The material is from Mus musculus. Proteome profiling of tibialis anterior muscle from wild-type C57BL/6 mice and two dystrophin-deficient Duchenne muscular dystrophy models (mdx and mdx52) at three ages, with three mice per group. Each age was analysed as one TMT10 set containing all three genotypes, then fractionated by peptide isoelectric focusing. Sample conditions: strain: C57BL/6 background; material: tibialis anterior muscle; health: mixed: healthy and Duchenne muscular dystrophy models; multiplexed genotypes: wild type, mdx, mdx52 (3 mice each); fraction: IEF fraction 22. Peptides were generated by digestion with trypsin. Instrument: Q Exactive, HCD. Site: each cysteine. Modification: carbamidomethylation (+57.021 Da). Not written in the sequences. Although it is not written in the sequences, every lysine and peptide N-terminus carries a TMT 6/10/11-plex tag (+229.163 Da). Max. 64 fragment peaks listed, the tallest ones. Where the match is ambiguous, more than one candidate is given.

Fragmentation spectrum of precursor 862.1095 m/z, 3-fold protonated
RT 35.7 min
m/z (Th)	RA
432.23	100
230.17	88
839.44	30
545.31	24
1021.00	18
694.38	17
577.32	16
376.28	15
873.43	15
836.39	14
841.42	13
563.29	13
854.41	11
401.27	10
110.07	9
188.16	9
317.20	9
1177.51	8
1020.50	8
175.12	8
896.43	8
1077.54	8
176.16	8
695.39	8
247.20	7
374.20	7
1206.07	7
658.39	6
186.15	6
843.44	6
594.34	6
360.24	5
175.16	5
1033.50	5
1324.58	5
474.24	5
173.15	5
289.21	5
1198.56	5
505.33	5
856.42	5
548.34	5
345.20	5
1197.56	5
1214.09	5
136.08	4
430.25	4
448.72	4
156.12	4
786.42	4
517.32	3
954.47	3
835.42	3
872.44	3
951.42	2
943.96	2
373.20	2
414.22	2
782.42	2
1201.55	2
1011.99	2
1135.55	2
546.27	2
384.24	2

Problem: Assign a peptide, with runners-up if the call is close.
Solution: SDLPGSEKDNEDGSTW[Dioxidation]K
Confidence in the match: high

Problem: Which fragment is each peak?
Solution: b2 at 432.23; tag ion at 230.17; y5 at 839.44; b3 at 545.31; y14++ isotope at 1021.00; b9++ at 694.38; y2-NH3 at 577.32; y1 at 376.28; b12++ at 873.43; b1 at 317.20; y14++ at 1020.50; y3 at 695.39; internal PGSEKD at 843.44; y2 at 594.34; a1 at 289.21; y8 isotope at 1198.56; precursor-NH3+++ at 856.42; y8 at 1197.56; b6 at 786.42; a3 at 517.32; y6 at 954.47; y10++ at 835.42; b2-H2O at 414.22; y4 at 782.42; y14-NH3++ at 1011.99

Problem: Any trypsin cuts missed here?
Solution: n = 1; after K8.